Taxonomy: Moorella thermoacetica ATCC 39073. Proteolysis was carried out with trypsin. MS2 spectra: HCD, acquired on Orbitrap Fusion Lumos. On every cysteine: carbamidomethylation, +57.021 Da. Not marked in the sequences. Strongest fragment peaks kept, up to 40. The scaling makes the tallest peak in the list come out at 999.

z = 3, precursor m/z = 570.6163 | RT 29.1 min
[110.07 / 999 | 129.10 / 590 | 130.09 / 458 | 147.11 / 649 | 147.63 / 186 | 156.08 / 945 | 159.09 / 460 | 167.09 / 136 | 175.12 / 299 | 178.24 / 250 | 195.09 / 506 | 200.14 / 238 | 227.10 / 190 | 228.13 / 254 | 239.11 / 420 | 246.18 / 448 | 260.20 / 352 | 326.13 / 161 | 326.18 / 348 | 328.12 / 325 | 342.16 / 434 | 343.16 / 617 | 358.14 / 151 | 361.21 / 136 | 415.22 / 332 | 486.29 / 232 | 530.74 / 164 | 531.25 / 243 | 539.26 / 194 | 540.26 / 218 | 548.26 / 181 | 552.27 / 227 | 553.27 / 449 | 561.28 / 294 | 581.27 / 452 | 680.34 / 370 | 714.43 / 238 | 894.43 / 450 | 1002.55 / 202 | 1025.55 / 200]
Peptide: THGEM(ox)LPAHAYPELK
Conf.: 90%
Molecular formula: C76H116N20O23S; Theoretical neutral mass: 1708.8243 Da; Intensity explained: 31%; Termini: one end was not made by the enzyme; Order taken from the database: T1-H2, G3-L6, P7-A10, P12-E13
Peak labels: y1 +K = 147.11, y2 +L = 260.20, y4 +PE = 486.29, y9 = 1025.55, b2 +TH = 239.11, b10++ = 531.25, y1-H2O = 129.10, y1-NH3 = 130.09, int. PAHAY = 540.26, imm. H = 110.07